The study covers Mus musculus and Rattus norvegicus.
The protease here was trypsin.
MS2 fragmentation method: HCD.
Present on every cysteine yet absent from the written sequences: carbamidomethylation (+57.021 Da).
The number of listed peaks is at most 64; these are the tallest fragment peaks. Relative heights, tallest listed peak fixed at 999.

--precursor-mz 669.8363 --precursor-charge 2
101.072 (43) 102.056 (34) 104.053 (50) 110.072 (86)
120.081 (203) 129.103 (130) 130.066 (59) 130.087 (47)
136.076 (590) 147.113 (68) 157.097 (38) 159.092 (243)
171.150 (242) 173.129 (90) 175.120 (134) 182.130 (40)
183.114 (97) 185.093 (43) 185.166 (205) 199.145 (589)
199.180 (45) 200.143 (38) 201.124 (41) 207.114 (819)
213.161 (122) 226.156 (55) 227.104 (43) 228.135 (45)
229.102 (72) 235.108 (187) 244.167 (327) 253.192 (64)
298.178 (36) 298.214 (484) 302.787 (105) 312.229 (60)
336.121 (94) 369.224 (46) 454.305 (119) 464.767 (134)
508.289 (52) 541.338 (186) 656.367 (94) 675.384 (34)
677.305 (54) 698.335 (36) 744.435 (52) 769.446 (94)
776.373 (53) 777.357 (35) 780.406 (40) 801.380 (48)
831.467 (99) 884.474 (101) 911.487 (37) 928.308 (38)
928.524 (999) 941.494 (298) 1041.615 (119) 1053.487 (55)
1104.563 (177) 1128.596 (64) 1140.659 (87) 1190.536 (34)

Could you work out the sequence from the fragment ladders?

The precursor's neutral mass is 1337.658 Da, given m/z 669.8363 and charge 2+.

y-ion ladder, read starting at the C-terminus, from H2O plus a proton (19.018):
y1 147.113: +128.095 = K
y2 244.167: +97.054 = P
y4 454.305: +210.138 = maybe L/I + P; order not shown
y5 541.338: +87.033 = S
y6 656.367: +115.029 = D
y7 769.446: +113.079 = L/I
y8 884.474: +115.028 = D
y9 941.494: +57.020 = G
y10 1104.563: +163.069 = Y
Delta (MH+ - last y): 234.10 = maybe A + Y, or F + S, or H + P; order not shown

So far the sequence reads [gap 234.10]YGDLDS[gap 210.138]PK, with masses in place of the unread parts. Read L as L or I.

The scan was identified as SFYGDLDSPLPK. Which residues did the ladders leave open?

- SF: calculated 234.100, observed 234.10
- PL: calculated 210.137, observed 210.138
Total: 1337.650 Da calculated, 1337.658 Da from the precursor.

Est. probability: 99%
Peak assignments: 147.113: y1+ | 244.167: y2+ | 454.305: y4+ | 541.338: y5+ | 656.367: y6+ | 769.446: y7+ | 884.474: y8+ | 941.494: y9+ | 1104.563: y10+ | 235.108: b2+ | 129.103: y1-H2O+ | 130.087: y1-NH3+ | 226.156: y2-H2O+ | 207.114: a2+ | 298.178: SPL internal | 336.121: YGD internal | 120.081: imm F | 136.076: imm Y
Another precursor seems to contribute: VVVLPSGALQISR, 2+, precursor 669.91. Ions: 175.120: y1+ | 199.145: b2+ | 298.214: b3+ | 744.435: y7+ | 831.467: y8+ | 928.524: y9+ | 1041.615: y10+